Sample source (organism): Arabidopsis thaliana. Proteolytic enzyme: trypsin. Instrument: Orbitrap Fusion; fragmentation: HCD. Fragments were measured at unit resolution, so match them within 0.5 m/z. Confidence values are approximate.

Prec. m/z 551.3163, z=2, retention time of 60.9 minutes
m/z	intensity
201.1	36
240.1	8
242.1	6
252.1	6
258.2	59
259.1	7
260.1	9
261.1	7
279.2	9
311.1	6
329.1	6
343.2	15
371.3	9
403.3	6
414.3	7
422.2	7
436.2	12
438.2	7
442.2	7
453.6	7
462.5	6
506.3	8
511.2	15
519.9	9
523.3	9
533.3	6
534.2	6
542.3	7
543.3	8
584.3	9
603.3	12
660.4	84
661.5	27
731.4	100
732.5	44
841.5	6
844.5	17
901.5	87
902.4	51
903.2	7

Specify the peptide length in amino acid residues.
The peptide is 11 residues long.

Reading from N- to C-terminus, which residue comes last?
That is arginine (R).

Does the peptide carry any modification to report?
No reportable modification.

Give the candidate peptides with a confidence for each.
#1 SLGLAGSLLDR 0.99

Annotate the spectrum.
403.3 (y3+), 603.3 (y5+), 660.4 (y6+), 731.4 (y7+), 844.5 (y8+), 901.5 (y9+), 201.1 (b2+), 258.2 (b3+), 371.3 (b4+), 442.2 (b5+), 240.1 (b3-H2O+), 343.2 (a4+), 542.3 (precursor-H2O++), 543.3 (precursor-NH3++), 661.5 (y6+ isotope), 732.5 (y7+ isotope), 902.4 (y9+ isotope)

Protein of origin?
DNA-directed RNA polymerase subunit beta (rpoB, P50546), residues 872 to 882; number of other genes with the same peptide: 1.